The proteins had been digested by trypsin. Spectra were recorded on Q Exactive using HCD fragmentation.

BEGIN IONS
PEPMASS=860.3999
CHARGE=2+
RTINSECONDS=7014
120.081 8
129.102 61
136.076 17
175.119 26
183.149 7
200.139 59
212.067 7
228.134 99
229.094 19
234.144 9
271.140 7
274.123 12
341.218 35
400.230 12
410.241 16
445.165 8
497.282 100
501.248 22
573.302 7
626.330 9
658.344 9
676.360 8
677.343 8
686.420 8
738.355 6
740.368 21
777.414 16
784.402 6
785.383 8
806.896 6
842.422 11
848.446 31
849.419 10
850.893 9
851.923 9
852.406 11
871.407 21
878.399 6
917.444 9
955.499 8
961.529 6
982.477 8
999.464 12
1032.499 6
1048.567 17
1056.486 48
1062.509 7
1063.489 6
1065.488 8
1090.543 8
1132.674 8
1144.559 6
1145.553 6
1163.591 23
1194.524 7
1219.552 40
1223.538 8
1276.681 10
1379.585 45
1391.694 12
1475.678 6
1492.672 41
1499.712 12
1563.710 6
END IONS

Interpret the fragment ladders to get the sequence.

The neutral mass is 1718.785 Da for the 2+ precursor at m/z 860.3999.

From a start of water plus a proton (19.018), the y ions read from the C-terminal end:
y1 175.119: +156.101 = R
y(n) 400.230: +225.111 = a mass that would fit P + Q
y(n) 497.282: +97.052 = P
y(n) 626.330: +129.048 = E
y(n) 740.368: +114.038 = N
y(n) 871.407: +131.039 = M
y(n) 999.464: +128.057 = Q
y(n) 1056.486: +57.022 = G
y(n) 1219.552: +163.066 = Y
y(n) 1379.585: +160.033 = C(+57.02)
y(n) 1492.672: +113.087 = L/I
y(n) 1563.710: +71.038 = A
Difference between MH+ and the last y ion: 156.08 = V with the terminal +57.02

b series (read from the N-terminus; start 1.007, a proton):
b2 228.134: +227.127 = a mass that would fit A + R, or L/I + N, or Q + V
b3 341.218: +113.084 = L/I
b4 501.248: +160.030 = C(+57.02)

What the steps support is (cam)-VALC(cam)YGQMNEP[225.111 Da]R; they leave the rest open. Mass does not tell L from I, so L stands for either.

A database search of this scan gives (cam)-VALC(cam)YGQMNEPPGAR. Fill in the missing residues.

The gap of 225.111 is PGA, calculated 225.111.
The peptide's calculated mass is 1718.787 Da.

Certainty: probable, 85%
Marked peaks:
ion	m/z
y5	497.282
b2	228.134
a1	129.102
a2	200.139
y10	1056.486
y12	1379.585
y13	1492.672
y11	1219.552
b3	341.218
y1	175.119
b4	501.248
y8	871.407
y7	740.368
imm Y	136.076
int. LC(cam)	274.123
y4	400.230
y9	999.464
y6	626.330
y14	1563.710